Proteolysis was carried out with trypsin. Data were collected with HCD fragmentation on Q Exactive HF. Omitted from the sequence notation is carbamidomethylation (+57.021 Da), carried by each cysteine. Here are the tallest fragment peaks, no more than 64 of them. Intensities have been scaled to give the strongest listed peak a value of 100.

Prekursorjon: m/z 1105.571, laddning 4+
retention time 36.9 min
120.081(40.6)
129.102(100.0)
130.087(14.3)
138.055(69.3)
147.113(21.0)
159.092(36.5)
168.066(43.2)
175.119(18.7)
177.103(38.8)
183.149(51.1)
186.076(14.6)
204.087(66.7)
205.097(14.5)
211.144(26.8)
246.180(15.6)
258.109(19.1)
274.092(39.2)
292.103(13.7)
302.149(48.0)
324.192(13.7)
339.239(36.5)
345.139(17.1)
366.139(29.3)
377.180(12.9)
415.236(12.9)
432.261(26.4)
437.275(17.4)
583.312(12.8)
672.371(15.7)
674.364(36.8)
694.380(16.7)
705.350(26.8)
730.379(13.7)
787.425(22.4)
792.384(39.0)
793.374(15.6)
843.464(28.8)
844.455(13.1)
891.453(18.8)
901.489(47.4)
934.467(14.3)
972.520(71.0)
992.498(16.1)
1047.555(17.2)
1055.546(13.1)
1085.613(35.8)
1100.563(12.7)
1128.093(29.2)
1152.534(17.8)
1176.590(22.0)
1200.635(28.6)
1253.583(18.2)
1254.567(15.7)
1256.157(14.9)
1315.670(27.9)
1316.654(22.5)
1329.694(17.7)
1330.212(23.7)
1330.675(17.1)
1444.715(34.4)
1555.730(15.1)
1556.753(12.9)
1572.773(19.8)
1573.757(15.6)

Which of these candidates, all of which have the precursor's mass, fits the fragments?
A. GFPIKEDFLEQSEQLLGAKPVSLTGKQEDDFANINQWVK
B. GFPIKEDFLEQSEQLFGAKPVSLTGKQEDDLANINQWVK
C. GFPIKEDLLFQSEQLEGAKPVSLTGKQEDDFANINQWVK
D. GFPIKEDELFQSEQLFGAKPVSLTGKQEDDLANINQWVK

Candidate B, GFPIKEDFLEQSEQLFGAKPVSLTGKQEDDLANINQWVK.

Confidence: 99%
Fragment assignments:
120.081	imm. F
129.102	y1-H2O
130.087	y1-NH3
147.113	y1
159.092	imm. W
177.103	a2
183.149	int(PI-CO)
205.097	b2
211.144	int(PI)
246.180	y2
258.109	int(EQ)
302.149	b3
339.239	int(PIK)
345.139	int(EQS)
415.236	b4
432.261	y3
583.312	int(PIKED)
672.371	b6
674.364	y5
730.379	int(PIKEDF)
901.489	y7
934.467	b8
972.520	y8
1047.555	b9
1085.613	y9
1128.093	y20^2
1176.590	b10
1200.635	y10
1256.157	y23^2
1315.670	y11
1329.694	y24^2
1444.715	y12
1555.730	y13-NH3
1572.773	y13